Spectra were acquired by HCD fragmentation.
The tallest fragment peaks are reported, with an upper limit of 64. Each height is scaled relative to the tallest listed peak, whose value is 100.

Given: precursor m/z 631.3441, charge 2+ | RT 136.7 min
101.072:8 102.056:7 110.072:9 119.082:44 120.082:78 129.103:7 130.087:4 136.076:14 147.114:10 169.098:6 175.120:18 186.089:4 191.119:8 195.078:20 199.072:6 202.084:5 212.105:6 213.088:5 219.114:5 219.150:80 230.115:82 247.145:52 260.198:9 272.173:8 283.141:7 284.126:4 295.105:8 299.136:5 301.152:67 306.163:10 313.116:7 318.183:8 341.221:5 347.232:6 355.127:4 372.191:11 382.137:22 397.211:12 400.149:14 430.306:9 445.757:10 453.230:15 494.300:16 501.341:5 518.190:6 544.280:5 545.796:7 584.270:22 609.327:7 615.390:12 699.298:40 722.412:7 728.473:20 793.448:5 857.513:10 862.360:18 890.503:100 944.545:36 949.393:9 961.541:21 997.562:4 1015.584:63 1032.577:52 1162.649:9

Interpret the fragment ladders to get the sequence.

The uncharged mass of the precursor at m/z 631.3441 (2+) is 1260.674 Da.

y-ion series, C-terminus onward, starting at 19.018 (water plus a proton):
y1 147.114: +128.096 = K
y2 260.198: +113.084 = L/I
y3 347.232: +87.034 = S
y4 494.300: +147.068 = F
y5 609.327: +115.027 = D
y6 722.412: +113.085 = L/I
y7 793.448: +71.036 = A
y8 890.503: +97.055 = P
y9 961.541: +71.038 = A
y10 1032.577: +71.036 = A
From the end of the y ladder to the whole peptide (MH+): 229.10 = tentatively Q + T, order unknown

b ions, from the N-terminus, starting at a proton (1.007):
b2 230.115: +229.108 = tentatively Q + T, order unknown
b3 301.152: +71.037 = A
b4 372.191: +71.039 = A

Sequence with mass gaps: [229.108 Da]AAPALDFSLK. L stands for leucine or isoleucine, which have the same mass.

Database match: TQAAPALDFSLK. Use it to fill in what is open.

- TQ: calculated 229.106, observed 229.108
The whole peptide comes to 1260.671 Da, against 1260.674 measured.

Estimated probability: 90%
Fragment annotation: {"101.07": "Imm-Q", "120.08": "Imm-F", "129.10": "y1-H2O", "130.09": "y1-NH3", "147.11": "y1", "169.10": "internal-AP", "212.11": "b2-H2O", "213.09": "b2-NH3", "230.12": "b2", "260.20": "y2", "283.14": "b3-H2O", "284.13": "b3-NH3", "301.15": "b3", "347.23": "y3", "372.19": "b4", "397.21": "internal-PALD", "445.76": "y8(2+)", "494.30": "y4", "544.28": "internal-PALDF", "609.33": "y5", "722.41": "y6", "793.45": "y7", "890.50": "y8", "961.54": "y9", "1032.58": "y10"}